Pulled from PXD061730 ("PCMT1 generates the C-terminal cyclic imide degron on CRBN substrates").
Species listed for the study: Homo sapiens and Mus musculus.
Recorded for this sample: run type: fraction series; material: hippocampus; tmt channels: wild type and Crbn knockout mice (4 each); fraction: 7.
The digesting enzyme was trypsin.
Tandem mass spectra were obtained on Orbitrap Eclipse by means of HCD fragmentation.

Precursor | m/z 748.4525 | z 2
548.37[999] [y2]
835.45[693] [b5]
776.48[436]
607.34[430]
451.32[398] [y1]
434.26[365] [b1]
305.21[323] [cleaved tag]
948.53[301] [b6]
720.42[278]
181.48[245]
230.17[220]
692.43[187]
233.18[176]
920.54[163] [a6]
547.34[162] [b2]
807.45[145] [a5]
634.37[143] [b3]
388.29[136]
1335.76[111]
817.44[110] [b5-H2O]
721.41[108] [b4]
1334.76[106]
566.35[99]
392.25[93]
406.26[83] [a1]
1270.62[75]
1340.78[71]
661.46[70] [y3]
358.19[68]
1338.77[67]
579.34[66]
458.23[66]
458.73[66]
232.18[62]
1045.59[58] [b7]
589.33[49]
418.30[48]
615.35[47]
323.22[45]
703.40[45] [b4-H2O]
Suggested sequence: [TMTpro]-ELSSNIPK[TMTpro]
Conf.: very likely
Monoisotopic mass: 1494.8903 Da; Mass error: +0.1 ppm; Bond coverage: 7 of 7; Precursor neutral mass: 1494.890 Da; Stretches of unproven order: none